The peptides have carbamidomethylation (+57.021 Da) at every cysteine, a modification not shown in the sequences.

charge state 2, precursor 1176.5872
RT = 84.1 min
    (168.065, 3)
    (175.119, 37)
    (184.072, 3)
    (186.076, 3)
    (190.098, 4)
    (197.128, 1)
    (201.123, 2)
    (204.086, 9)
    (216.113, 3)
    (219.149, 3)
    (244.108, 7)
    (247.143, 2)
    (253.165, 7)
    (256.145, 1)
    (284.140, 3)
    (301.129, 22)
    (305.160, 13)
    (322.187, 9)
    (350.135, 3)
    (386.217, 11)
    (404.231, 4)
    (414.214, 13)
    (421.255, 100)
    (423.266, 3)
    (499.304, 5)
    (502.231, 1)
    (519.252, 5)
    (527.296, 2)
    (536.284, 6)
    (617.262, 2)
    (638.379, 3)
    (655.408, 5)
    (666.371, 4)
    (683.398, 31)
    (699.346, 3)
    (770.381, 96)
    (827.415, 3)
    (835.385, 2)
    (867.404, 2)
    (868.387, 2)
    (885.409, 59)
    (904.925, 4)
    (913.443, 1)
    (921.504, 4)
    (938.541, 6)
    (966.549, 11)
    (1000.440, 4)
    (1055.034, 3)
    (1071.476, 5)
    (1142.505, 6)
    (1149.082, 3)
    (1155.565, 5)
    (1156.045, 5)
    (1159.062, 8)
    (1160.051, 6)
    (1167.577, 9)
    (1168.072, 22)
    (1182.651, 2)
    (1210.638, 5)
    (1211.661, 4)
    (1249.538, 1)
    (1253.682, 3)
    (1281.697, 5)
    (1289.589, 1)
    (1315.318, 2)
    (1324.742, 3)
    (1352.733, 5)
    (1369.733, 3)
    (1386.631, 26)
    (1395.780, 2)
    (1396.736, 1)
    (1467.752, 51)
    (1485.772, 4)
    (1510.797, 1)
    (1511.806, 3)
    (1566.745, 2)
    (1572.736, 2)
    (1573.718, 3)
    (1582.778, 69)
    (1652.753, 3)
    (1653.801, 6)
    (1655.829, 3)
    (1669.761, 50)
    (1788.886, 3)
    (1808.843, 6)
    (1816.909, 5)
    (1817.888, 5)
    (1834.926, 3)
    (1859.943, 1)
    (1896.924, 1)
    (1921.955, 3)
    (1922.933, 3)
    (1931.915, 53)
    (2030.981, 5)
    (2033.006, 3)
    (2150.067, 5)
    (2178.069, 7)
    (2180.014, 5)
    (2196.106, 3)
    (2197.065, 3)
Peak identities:
mz,ion
175.119,y1 +R
322.187,y2 +F
421.255,y3 +V
536.284,y4 +D
699.346,y5 +Y
770.381,y6 +A
885.409,y7 +D
1000.440,y8 +D
1071.476,y9 +A
1142.505,y10 +A
1289.589,y11 +F
1386.631,y12 +P
1572.736,y13 +W
1669.761,y14 +P
835.385,y14(2+)
913.443,y15(2+) +R
1055.034,y18(2+) +GII
244.108,b2 +GW
301.129,b3 +G
414.214,b4 +I
527.296,b5 +I
683.398,b6 +R
966.549,b8 +PW
1210.638,b10 +PF
1281.697,b11 +A
1352.733,b12 +A
1467.752,b13 +D
1582.778,b14 +D
1653.801,b15 +A
827.415,b15(2+)
1816.909,b16 +Y
1931.915,b17 +D
2030.981,b18 +V
2178.069,b19 +F
305.160,y2-17
404.231,y3-17
519.252,y4-17
867.404,y7-18
868.387,y7-17
1652.753,y14-17
1808.843,y15-17
904.925,y15-17(2+)
1921.955,y16-17
666.371,b6-17
216.113,a2
386.217,a4
499.304,a5
655.408,a6
938.541,a8
1182.651,a10
1788.886,a16
1167.577,precursor-18(2+)
1168.072,precursor-17(2+)
219.149,VF-28 internal
247.143,VF internal
256.145,PW-28 internal
284.140,PW internal
350.135,DAY internal
502.231,PFAAD internal
617.262,PFAADD internal
First choice: GWGIIRPWPFAADDAYDVFR
Match probability: 99%
Could also be: none close
Modifications: none; Molecular formula: C113H154N28O28; Precursor error: +4.7 ppm; Intensity explained: 86%; Backbone bonds with an ion: 18 of 19; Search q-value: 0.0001; Protein: Uncharacterized protein (DPMN_108715, A0A9D4K9F4); Organism: Dreissena polymorpha; Order not fixed by the main ion series: G1-W2

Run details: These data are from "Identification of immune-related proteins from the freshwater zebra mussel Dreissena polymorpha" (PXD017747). Organism of origin: Dreissena polymorpha. Proteins were digested with trypsin. Instrument: Q Exactive HF.